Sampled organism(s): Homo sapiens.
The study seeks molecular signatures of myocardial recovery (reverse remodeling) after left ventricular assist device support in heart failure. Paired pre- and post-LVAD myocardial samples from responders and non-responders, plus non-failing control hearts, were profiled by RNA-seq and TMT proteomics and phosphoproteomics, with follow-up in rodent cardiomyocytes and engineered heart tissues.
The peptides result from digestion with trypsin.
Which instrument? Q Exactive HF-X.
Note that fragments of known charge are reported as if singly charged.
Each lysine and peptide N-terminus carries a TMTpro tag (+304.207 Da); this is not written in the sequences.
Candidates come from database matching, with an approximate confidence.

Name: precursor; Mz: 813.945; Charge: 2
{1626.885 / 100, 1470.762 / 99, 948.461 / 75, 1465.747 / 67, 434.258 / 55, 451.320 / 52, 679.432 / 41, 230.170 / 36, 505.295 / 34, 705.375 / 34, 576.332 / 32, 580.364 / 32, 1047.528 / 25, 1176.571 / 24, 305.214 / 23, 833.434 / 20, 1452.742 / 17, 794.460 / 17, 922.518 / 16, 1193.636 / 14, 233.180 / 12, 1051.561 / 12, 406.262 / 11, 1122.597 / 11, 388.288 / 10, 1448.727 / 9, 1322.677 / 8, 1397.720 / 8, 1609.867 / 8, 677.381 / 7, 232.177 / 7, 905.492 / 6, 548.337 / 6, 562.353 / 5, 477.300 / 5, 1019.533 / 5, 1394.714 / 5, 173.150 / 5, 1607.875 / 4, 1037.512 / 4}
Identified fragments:
mz,ion
451.320,y1 +K
580.364,y2 +E
679.432,y3 +V
794.460,y4 +D
922.518,y5 +Q
1051.561,y6 +E
1122.597,y7 +A
1193.636,y8 +A
434.258,b1 +E
505.295,b2 +A
576.332,b3 +A
705.375,b4 +E
833.434,b5 +Q
948.461,b6 +D
1047.528,b7 +V
1176.571,b8 +E
562.353,y2-H2O
905.492,y5-NH3
406.262,a1
477.300,a2
548.337,a3
677.381,a4
1019.533,a7
1626.885,p
305.214,intact tag
Ranking: {"EAAEQDVEK": "near certain, 99%"}
Mods: only the fixed ones; Molecular formula: C57[13C]14H117N13[15N]4O25; Backbone bonds with an ion: 8 of 8; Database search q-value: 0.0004; Protein match: Large ribosomal subunit protein eL13 (RPL13, P26373); Location: 201-209; Taxon: Homo sapiens; Precursor neutral mass: 1625.875 Da